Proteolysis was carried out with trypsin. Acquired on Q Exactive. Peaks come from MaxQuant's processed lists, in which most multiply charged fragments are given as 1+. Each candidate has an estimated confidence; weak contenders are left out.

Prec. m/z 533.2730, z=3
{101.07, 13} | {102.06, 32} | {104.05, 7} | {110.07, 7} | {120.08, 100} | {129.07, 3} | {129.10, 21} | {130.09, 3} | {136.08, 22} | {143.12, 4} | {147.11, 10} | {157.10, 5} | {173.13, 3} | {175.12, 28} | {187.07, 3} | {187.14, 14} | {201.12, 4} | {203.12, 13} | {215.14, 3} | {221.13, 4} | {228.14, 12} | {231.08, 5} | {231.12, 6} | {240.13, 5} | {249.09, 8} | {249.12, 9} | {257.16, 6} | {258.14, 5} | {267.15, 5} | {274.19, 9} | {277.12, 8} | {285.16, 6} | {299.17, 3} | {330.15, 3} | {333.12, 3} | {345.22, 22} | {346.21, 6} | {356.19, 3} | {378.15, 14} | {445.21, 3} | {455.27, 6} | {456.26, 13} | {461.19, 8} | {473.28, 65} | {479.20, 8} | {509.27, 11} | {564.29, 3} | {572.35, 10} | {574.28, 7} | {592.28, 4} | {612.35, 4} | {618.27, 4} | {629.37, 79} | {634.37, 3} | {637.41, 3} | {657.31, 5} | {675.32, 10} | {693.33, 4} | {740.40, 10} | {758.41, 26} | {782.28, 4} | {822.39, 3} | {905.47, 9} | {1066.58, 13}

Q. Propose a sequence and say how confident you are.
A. MVM[+15.9949]TLTFEGVQAVR, probability 95%; else M[+15.9949]VMTLTFEGVQAVR, probability 5%

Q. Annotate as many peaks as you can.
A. 101.07 imm(Q), 102.06 imm(E), 104.05 imm(M), 120.08 imm(F), 129.10 internal GV-CO, 157.10 internal GV, 175.12 y1, 187.07 internal EG, 187.14 internal TL-CO, 203.12 a2, 215.14 internal TL, 221.13 internal TF-CO, 231.08 internal M[+15.9949]T-H2O, 231.12 b2, 249.09 internal M[+15.9949]T, 249.12 internal TF, 257.16 y2-NH3, 274.19 y2, 277.12 internal FE, 285.16 internal GVQ, 299.17 internal VQA, 345.22 y3, 356.19 internal GVQA, 378.15 b3, 455.27 y4-H2O, 456.26 y4-NH3, 461.19 b4-H2O, 473.28 y4, 479.20 b4, 564.29 a5, 572.35 y5, 574.28 b5-H2O, 592.28 b5, 612.35 y6-NH3, 629.37 y6, 675.32 b6-H2O, 693.33 b6, 740.40 y7-H2O, 758.41 y7, 822.39 b7-H2O

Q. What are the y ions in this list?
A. y1, y2, y3, y4, y5, y6 and y7.

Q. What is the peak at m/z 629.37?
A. The annotation at m/z 629.37 is y6, which stands for the last 6 residues (GVQAVR), charge 1+.

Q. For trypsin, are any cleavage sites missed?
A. No missed cleavages.

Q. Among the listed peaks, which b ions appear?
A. b2, b3, b4, b5 and b6.